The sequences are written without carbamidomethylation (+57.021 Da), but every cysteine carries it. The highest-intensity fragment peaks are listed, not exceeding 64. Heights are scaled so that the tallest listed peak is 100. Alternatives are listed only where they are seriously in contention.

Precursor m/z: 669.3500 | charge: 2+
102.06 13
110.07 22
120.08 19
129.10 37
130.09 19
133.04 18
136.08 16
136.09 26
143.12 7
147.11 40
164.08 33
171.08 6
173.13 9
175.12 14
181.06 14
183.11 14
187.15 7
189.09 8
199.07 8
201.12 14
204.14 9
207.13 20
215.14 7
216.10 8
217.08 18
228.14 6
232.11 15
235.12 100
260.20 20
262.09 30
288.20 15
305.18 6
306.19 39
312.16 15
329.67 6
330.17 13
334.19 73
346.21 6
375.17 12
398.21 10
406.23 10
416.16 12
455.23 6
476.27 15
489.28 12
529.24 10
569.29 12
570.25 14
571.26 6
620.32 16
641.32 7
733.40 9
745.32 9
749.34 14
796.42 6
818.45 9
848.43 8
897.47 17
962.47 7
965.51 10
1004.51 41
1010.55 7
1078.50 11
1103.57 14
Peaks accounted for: 147.11 y1 +K, 260.20 y2 +I, 476.27 y4 +SE, 1004.51 y9, 1103.57 y10 +V, 164.08 b1 +(+26)-H, 235.12 b2 +A, 334.19 b3 +V, 749.34 b7, 375.17 b7^2+, 1078.50 b10 +ISE, 129.10 y1-18, 130.09 y1-17, 136.09 a1, 207.13 a2, 306.19 a3, 173.13 internal IS-28, 183.11 internal IS-18, 189.09 internal SE-28, 199.07 internal SE-18, 201.12 internal IS, 217.08 internal SE, 312.16 internal ISE-18, 330.17 internal ISE, 416.16 internal PSCA, 529.24 internal PSCAI, 102.06 imm(E), 110.07 imm(H), 133.04 imm(C(cam))
Ranked matches:
#1 (+26)-HAVPSCAISEIK (90%)
Calculated monoisotopic mass: 1336.6809 Da; Bond coverage: 7 of 11; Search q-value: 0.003; From protein: Transcobalamin 1 (TCN1, A0A0B4UD87); Observed mass: 1336.685 Da

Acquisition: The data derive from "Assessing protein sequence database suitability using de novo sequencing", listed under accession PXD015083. The study evaluates automated de novo peptide sequencing as a way to judge whether tandem mass spectra contain peptide spectra and whether a protein sequence database suits a sample from unsequenced species or mixed communities. Various samples were analysed, including human cells, nematodes, insects, cave bear bone, fish hydrogel and glacial silt; this run is the ampullae of Lorenzini hydrogel from a little skate. Sample conditions: organism: Leucoraja erinacea (little skate); material: ampullae of Lorenzini hydrogel; extract: tryptic digest, MCX solid phase extraction. Digestion of the proteins employed trypsin. The data were collected using HCD fragmentation.